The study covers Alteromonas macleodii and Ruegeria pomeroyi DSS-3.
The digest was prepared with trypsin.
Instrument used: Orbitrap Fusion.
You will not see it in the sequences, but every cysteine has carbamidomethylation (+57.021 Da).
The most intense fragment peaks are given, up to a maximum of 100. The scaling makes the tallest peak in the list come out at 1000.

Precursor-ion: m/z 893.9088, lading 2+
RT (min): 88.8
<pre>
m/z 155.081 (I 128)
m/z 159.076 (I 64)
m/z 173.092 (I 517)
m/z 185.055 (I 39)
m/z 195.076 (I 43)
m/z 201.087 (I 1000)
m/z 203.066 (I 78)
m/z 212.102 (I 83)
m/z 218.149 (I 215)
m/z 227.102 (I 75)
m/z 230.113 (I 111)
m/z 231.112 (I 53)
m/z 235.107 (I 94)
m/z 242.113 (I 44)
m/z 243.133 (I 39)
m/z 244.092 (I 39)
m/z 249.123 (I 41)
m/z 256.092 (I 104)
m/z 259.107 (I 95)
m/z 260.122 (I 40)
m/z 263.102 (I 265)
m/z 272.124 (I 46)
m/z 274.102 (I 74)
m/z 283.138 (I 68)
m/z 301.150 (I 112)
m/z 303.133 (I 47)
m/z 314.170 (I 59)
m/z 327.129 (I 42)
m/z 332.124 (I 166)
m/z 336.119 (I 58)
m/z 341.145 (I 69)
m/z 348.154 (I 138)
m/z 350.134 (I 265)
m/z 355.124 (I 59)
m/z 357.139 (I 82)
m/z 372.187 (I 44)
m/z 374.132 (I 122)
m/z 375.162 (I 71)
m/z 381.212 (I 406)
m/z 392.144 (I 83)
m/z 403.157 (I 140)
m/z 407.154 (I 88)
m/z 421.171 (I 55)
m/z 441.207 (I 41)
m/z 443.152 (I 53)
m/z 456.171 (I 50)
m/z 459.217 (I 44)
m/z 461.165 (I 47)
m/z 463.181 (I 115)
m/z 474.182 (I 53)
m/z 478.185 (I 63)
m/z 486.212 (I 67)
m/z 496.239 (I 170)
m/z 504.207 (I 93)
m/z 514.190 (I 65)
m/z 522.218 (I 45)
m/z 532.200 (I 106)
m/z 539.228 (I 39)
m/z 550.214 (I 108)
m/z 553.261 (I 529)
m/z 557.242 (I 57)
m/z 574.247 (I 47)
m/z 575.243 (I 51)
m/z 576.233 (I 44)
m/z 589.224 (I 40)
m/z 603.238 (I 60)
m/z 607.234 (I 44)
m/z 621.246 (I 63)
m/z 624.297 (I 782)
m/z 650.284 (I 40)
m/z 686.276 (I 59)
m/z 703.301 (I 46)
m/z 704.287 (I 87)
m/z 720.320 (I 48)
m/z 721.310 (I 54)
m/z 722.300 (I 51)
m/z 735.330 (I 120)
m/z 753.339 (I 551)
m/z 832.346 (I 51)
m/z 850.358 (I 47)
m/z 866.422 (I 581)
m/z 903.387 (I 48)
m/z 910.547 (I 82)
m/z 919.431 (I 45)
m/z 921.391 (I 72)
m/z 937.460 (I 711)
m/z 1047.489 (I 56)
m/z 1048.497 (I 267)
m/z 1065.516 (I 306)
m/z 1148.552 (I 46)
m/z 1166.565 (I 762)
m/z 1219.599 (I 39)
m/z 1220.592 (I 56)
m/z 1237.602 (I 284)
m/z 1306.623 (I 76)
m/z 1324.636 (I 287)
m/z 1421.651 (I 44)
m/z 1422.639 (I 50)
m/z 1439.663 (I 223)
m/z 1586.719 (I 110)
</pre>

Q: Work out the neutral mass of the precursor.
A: Neutral mass = 2 × (m/z − 1.00728) = 1785.803 Da.

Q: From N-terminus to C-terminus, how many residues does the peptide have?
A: 17 residues in total.

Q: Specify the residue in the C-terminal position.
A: It is lysine (K).

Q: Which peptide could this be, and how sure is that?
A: AEFDSATQALEAGDYAK 0.99

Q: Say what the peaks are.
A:
159.076 → internal SA
173.092 → a2+
185.055 → internal DS-H2O
201.087 → b2+
203.066 → internal DS
212.102 → internal TQ-H2O
218.149 → y2+
230.113 → internal TQ
235.107 → internal YA
242.113 → internal SAT-H2O
243.133 → internal LE
244.092 → internal AGD
256.092 → internal DSA-H2O
260.122 → internal SAT
263.102 → internal FD
274.102 → internal DSA
283.138 → internal ATQ-H2O
301.150 → internal ATQ
314.170 → internal ALE
332.124 → internal FDS-H2O
336.119 → internal GDY
348.154 → b3+
350.134 → internal FDS
372.187 → internal ATQA
374.132 → internal EFD-H2O
381.212 → y3+
392.144 → internal EFD
407.154 → internal AGDY
421.171 → internal FDSA
463.181 → b4+
496.239 → y4+
522.218 → a5+
532.200 → b5-H2O+
550.214 → b5+
553.261 → y5+
603.238 → b6-H2O+
621.246 → b6+
624.297 → y6+
704.287 → b7-H2O+
722.300 → b7+
735.330 → y7-H2O+
753.339 → y7+
832.346 → b8-H2O+
850.358 → b8+
866.422 → y8+
903.387 → b9-H2O+
921.391 → b9+
937.460 → y9+
1048.497 → y10-NH3+
1065.516 → y10+
1148.552 → y11-H2O+
1166.565 → y11+
1219.599 → y12-H2O+
1220.592 → y12-H2O+ 13C
1237.602 → y12+
1306.623 → y13-H2O+
1324.636 → y13+
1421.651 → y14-H2O+
1422.639 → y14-NH3+
1439.663 → y14+
1586.719 → y15+